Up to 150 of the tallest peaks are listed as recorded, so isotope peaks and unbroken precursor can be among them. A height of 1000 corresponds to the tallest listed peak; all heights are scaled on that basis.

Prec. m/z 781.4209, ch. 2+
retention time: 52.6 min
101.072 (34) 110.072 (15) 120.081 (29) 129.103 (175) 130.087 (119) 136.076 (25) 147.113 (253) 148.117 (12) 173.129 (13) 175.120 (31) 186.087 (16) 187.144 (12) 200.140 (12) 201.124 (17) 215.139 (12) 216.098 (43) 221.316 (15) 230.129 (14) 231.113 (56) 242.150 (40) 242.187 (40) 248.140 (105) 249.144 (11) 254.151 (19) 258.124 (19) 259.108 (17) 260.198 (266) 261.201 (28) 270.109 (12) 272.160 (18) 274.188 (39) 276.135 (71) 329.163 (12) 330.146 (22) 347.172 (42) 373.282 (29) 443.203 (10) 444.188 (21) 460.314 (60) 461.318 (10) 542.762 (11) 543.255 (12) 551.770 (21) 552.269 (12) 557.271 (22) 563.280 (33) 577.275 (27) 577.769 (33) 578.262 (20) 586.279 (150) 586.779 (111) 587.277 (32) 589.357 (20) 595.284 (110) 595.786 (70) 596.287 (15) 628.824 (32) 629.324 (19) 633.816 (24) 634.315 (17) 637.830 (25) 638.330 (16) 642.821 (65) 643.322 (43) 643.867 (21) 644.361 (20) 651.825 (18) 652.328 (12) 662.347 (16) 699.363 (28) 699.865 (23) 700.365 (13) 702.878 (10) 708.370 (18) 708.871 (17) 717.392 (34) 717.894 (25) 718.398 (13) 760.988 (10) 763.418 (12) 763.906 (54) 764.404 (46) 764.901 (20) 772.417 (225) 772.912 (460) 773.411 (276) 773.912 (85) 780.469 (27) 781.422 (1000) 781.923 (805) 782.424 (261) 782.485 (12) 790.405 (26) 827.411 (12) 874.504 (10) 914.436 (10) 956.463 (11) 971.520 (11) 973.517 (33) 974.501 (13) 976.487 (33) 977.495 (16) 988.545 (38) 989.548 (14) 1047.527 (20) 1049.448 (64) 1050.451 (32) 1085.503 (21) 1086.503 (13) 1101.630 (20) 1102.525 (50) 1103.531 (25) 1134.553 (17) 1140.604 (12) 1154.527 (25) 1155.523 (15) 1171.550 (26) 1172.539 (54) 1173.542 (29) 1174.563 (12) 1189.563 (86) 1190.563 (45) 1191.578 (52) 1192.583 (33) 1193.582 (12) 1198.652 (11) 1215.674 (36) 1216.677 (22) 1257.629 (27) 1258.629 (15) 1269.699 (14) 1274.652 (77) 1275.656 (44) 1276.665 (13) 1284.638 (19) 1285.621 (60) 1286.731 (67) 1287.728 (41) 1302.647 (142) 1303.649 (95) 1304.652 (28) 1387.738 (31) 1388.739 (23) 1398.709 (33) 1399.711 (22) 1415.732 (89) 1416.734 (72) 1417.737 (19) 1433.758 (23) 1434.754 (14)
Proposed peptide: QFANLNREESILK, 99%
PTMs: none
Formula: C68H112N20O22
Theoretical neutral mass: 1560.8260 Da
Backbone bonds with an ion: 11 of 12
Measured neutral mass: 1560.827 Da
Order taken from the database: R7-E8
Ions assigned: a1 at 101.072, imm. F at 120.081, y1-H2O at 129.103, y1-NH3 at 130.087, y1 at 147.113, y1 13C at 148.117, int. SI-CO at 173.129, int. AN at 186.087, int. SI at 201.124, y2-H2O at 242.187, a2 at 248.140, a2 13C at 249.144, b2-H2O at 258.124, b2-NH3 at 259.108, y2 at 260.198, y2 13C at 261.201, b2 at 276.135, b3-H2O at 329.163, b3-NH3 at 330.146, b3 at 347.172, y3 at 373.282, b4-H2O at 443.203, b4-NH3 at 444.188, y4 at 460.314, y4 13C at 461.318, b9-H2O²⁺ at 542.762, b9-NH3²⁺ at 543.255, b9²⁺ at 551.770, b9²⁺ 13C at 552.269, b5-NH3 at 557.271, b10-H2O²⁺ at 586.279, b10-H2O²⁺ 13C at 586.779, b10-H2O²⁺ 13C2 at 587.277, y5 at 589.357, b10²⁺ at 595.284, b10²⁺ 13C at 595.786, b10²⁺ 13C2 at 596.287, b11-H2O²⁺ at 642.821, b11-H2O²⁺ 13C at 643.322, b11²⁺ at 651.825, b11²⁺ 13C at 652.328, b12-H2O²⁺ at 699.363, b12-H2O²⁺ 13C at 699.865, b12-H2O²⁺ 13C2 at 700.365, b12²⁺ at 708.370, b12²⁺ 13C at 708.871, y12²⁺ at 717.392, y12²⁺ 13C at 717.894, y12²⁺ 13C2 at 718.398, precursor-H2O²⁺ at 772.417, precursor-NH3²⁺ at 772.912, precursor-NH3²⁺ 13C at 773.411, precursor-NH3²⁺ 13C2 at 773.912, precursor²⁺ at 781.422, precursor²⁺ 13C at 781.923, precursor²⁺ 13C2 at 782.424, b7-NH3 at 827.411, y7 at 874.504, b8-NH3 at 956.463, y8-NH3 at 971.520, y8 at 988.545, y8 13C at 989.548, b9-NH3 at 1085.503, b9-NH3 13C at 1086.503, y9 at 1101.630, b9 at 1102.525, b9 13C at 1103.531, b10-H2O at 1171.550, b10-NH3 at 1172.539, b10-NH3 13C at 1173.542, b10 at 1189.563, b10 13C at 1190.563, y10-NH3 at 1198.652, y10 at 1215.674, y10 13C at 1216.677, a11 at 1274.652, a11 13C at 1275.656, a11 13C2 at 1276.665, b11-H2O at 1284.638, b11-NH3 at 1285.621, b11 at 1302.647, b11 13C at 1303.649, b11 13C2 at 1304.652, a12 at 1387.738, a12 13C at 1388.739, b12-NH3 at 1398.709, b12-NH3 13C at 1399.711, b12 at 1415.732, b12 13C at 1416.734, b12 13C2 at 1417.737

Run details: Sample: Homo sapiens. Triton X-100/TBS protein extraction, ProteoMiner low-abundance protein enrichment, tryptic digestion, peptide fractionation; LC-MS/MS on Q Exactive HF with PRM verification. Enzymatic digestion was performed using trypsin. Fragmentation: HCD.